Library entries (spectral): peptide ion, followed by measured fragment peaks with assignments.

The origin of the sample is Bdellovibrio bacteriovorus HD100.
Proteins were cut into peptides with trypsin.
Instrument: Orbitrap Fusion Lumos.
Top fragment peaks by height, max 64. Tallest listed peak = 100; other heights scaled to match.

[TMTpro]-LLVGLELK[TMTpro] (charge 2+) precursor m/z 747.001
219.301 [4] | 226.821 [71] |
230.170 [26] | 232.176 [6] |
233.180 [9] | 305.214 [32] <tag ion> |
323.224 [15] | 383.266 [4] <internal-LVGL> |
388.288 [10] | 390.302 [36] <a1> |
404.282 [4] | 410.479 [3] |
418.297 [100] <b1> | 429.038 [3] |
451.318 [80] <y1> | 478.295 [3] |
503.386 [9] <a2> | 531.381 [87] <b2> |
533.327 [4] | 552.366 [4] |
564.402 [47] <y2> | 579.376 [5] |
602.457 [6] <a3> | 621.853 [6] |
630.449 [70] <b3> | 630.854 [6] |
632.390 [4] | 634.387 [6] |
668.890 [6] | 687.470 [31] <b4> |
693.444 [42] <y3> | 703.413 [6] |
706.425 [4] | 708.430 [4] |
737.993 [6] <parent-H2O++> | 772.560 [9] <a5> |
800.555 [26] <b5> | 806.527 [15] <y4> |
819.972 [3] | 863.548 [88] <y5> |
863.652 [5] | 872.642 [3] |
901.601 [6] <a6> | 929.597 [45] <b6> |
962.617 [46] <y6> | 1042.680 [22] <b7> |
1075.701 [46] <y7> | 1155.853 [4] |
1170.711 [4] | 1188.791 [14] |
1260.811 [6] | 1263.833 [11] |
1314.842 [5] | 1317.858 [10] |
1319.855 [5] | 1331.861 [44] |
1332.857 [75] | 1335.865 [88] |
1337.878 [56]
Assignment confidence: 99%

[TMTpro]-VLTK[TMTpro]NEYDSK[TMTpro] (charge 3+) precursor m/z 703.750
216.097 [7] | 226.816 [48] |
226.832 [17] | 230.170 [23] |
232.176 [11] | 305.215 [33] <tag ion> |
373.205 [16] | 376.288 [10] <a1> |
382.712 [8] | 388.287 [13] |
404.283 [41] <b1> | 411.234 [11] |
420.241 [11] | 428.260 [9] |
451.320 [55] <y1> | 489.756 [7] |
508.340 [9] | 517.365 [16] <b2> |
533.324 [17] | 538.352 [36] <y2> |
541.345 [100] | 566.347 [35] |
591.344 [7] | 618.414 [7] <b3> |
647.405 [11] <b6++> | 653.376 [9] <y3> |
662.371 [56] | 698.074 [8] <parent-NH3+++> |
713.414 [26] | 763.416 [18] |
786.446 [11] <b8++> | 786.948 [20] <b8++ isotope> |
804.488 [11] | 816.443 [18] <y4> |
853.478 [14] <y9++> | 853.982 [25] <y9++ isotope> |
865.461 [8] | 866.463 [26] |
871.482 [11] | 891.474 [14] |
939.539 [20] | 974.556 [29] |
975.056 [91] | 977.564 [66] |
1003.630 [6] | 1004.623 [6] |
1059.525 [9] <y6> | 1060.532 [10] <y6 isotope> |
1132.687 [6] | 1133.652 [7] |
1245.659 [14] | 1246.662 [42] |
1248.665 [20] | 1251.690 [10] |
1411.757 [6] | 1417.775 [6] |
1769.958 [8] | 1770.940 [10] |
1783.005 [7] | 1786.962 [12] |
1787.978 [27] | 1794.980 [14] |
1795.985 [18] | 1798.997 [24]
Assignment confidence: 99%

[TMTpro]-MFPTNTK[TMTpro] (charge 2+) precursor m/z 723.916
226.811 [8] | 226.827 [33] |
230.170 [17] | 232.176 [9] |
233.179 [10] | 243.416 [2] |
305.214 [27] <tag ion> | 323.226 [7] |
376.253 [3] | 388.287 [6] |
391.230 [3] | 396.185 [3] |
408.259 [25] <a1> | 414.198 [4] <internal-PTNT> |
432.759 [4] <y5++> | 436.254 [88] <b1> |
451.319 [26] <y1> | 506.288 [3] <y6++> |
552.367 [15] <y2> | 555.328 [21] <a2> |
583.323 [70] <b2> | 608.575 [2] |
614.832 [3] | 632.340 [4] |
635.341 [3] | 666.409 [20] <y3> |
679.904 [2] | 691.429 [3] |
692.370 [3] | 704.375 [10] |
709.393 [8] | 714.911 [10] <parent-H2O++> |
715.402 [7] <parent-NH3++> | 767.455 [11] <y4> |
781.419 [9] <b4> | 820.483 [2] |
828.452 [3] | 846.500 [7] <y5-H2O> |
847.486 [3] <y5-NH3> | 850.439 [3] |
851.445 [8] | 864.509 [100] <y5> |
867.470 [3] <a5> | 895.465 [11] <b5> |
952.510 [3] | 968.523 [3] <a6> |
993.563 [3] <y6-H2O> | 996.516 [6] <b6> |
1004.562 [3] | 1007.561 [6] |
1011.577 [36] <y6> | 1014.528 [5] |
1142.609 [10] | 1155.861 [3] |
1199.648 [3] | 1217.666 [9] |
1268.678 [10] | 1269.664 [8] |
1274.692 [7] | 1285.694 [53] |
1286.694 [93] | 1289.714 [24] |
1291.713 [60] | 1408.909 [6]
Assignment confidence: 99%

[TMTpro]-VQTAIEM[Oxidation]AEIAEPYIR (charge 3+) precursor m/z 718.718
201.087 [10] <internal-AE> | 226.814 [66] |
226.830 [45] | 230.169 [24] |
243.422 [9] | 259.074 [10] <internal-EM[Oxidation]-H2O> |
261.124 [9] <internal-PY> | 277.085 [13] <internal-EM[Oxidation]> |
305.214 [31] <tag ion> | 308.192 [12] |
323.224 [50] | 330.112 [9] <internal-EM[Oxidation]A-H2O> |
343.710 [28] | 348.122 [19] <internal-EM[Oxidation]A> |
352.716 [17] | 388.287 [16] |
390.167 [11] <internal-IEM[Oxidation]> | 390.303 [13] |
400.732 [18] | 404.282 [18] <b1> |
409.259 [20] | 418.297 [25] |
436.254 [22] | 451.319 [59] |
470.188 [8] | 473.777 [15] |
500.763 [27] | 502.838 [14] |
508.340 [13] | 532.339 [20] <b2> |
547.296 [15] | 548.317 [79] <y4> |
548.372 [21] | 550.297 [14] |
565.367 [30] | 605.383 [29] <a3> |
615.380 [13] <b3-H2O> | 615.922 [14] |
633.390 [34] <b3> | 637.863 [17] |
664.439 [12] | 677.360 [27] <y5> |
681.448 [15] | 686.413 [12] <b4-H2O> |
704.422 [100] <b4> | 748.395 [68] <y6> |
772.428 [9] | 792.499 [11] |
793.497 [13] | 808.322 [8] |
817.511 [50] <b5> | 834.956 [8] |
861.481 [52] <y7> | 946.543 [28] <b6> |
990.519 [42] <y8> | 999.632 [13] |
1061.557 [36] <y9> | 1092.609 [9] |
1144.602 [14] <y10-CH4SO> | 1155.634 [9] |
1273.633 [12] <y11-CH4SO> | 1275.700 [9] |
1280.752 [8] | 1383.402 [7]
Assignment confidence: 99%

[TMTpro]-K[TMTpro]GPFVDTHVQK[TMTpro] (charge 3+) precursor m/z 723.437
226.811 [7] | 226.827 [26] |
230.170 [22] | 233.179 [10] |
239.113 [13] <internal-TH> | 305.214 [18] <tag ion> |
338.181 [10] <internal-THV> | 369.261 [9] <b1++> |
388.288 [17] | 397.772 [5] <b2++> |
408.257 [21] <y4++> | 451.319 [63] <y1> |
458.779 [26] <y5++> | 505.835 [12] |
519.833 [22] <b4++> | 555.368 [10] |
561.367 [11] <y2-H2O> | 562.351 [31] <y2-NH3> |
569.366 [21] <b5++> | 577.379 [9] |
579.377 [100] <y2> | 582.398 [7] |
626.880 [79] <b6++> | 655.401 [11] |
663.406 [7] | 668.399 [19] <b7-H2O++> |
677.402 [44] <b7++> | 678.446 [82] <y3> |
691.405 [12] | 717.434 [19] <parent-H2O+++> |
731.935 [54] | 736.928 [18] <b8-H2O++> |
737.516 [27] <b1> | 745.933 [71] <b8++> |
795.466 [24] <b9++> | 815.505 [28] <y4> |
859.498 [22] <b10++> | 868.502 [6] |
916.552 [41] <y5> | 932.548 [6] |
970.071 [8] | 995.573 [12] |
1004.085 [60] | 1004.585 [96] |
1006.089 [89] | 1031.577 [17] <y6> |
1095.626 [12] | 1130.642 [7] <y7> |
1137.729 [9] <b5> | 1252.754 [45] <b6> |
1329.732 [6] | 1330.722 [7] |
1333.738 [6] | 1335.760 [7] |
1353.804 [14] <b7> | 1429.799 [6] |
1431.787 [19] <y10> | 1490.857 [9] <b8> |
1782.013 [5] | 1837.025 [6] |
1846.026 [21] | 1848.023 [24] |
1854.047 [33] | 1858.061 [24]
Assignment confidence: 99%

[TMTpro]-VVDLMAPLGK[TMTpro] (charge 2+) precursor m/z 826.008
226.811 [3] | 226.827 [8] |
230.170 [14] | 232.177 [3] |
233.179 [7] | 305.214 [16] <tag ion> |
328.186 [2] <internal-VDL> | 376.287 [21] <a1> |
388.289 [4] | 404.282 [58] <b1> |
414.271 [2] | 431.194 [2] <internal-DLMA> |
451.319 [14] <y1> | 475.356 [2] <a2> |
489.314 [2] | 503.350 [18] <b2> |
508.340 [35] <y2> | 557.340 [4] |
558.343 [7] | 561.355 [5] |
563.360 [3] | 617.376 [2] |
618.377 [59] <b3> | 621.423 [6] <y3> |
628.382 [1] | 629.378 [3] |
632.390 [2] | 635.399 [2] |
703.467 [5] <a4> | 717.474 [2] |
718.477 [100] <y4> | 731.461 [38] <b4> |
789.513 [30] <y5> | 817.506 [5] |
834.507 [6] <a5> | 862.500 [41] <b5> |
863.609 [2] | 905.540 [3] <a6> |
920.553 [12] <y6> | 933.537 [41] <b6> |
934.540 [45] <b6 isotope> | 1031.590 [2] |
1033.637 [9] <y7> | 1034.641 [14] |
1116.675 [1] | 1143.668 [4] <b8> |
1144.674 [6] | 1148.666 [5] <y8> |
1149.669 [11] | 1149.820 [1] |
1201.704 [3] | 1247.727 [6] <y9> |
1248.735 [14] | 1249.717 [1] |
1258.713 [1] | 1341.777 [1] |
1347.800 [3] | 1422.841 [4] |
1489.872 [5] | 1490.875 [31] |
1491.872 [34] | 1493.881 [6] |
1494.884 [31] | 1496.890 [25]
Assignment confidence: 99%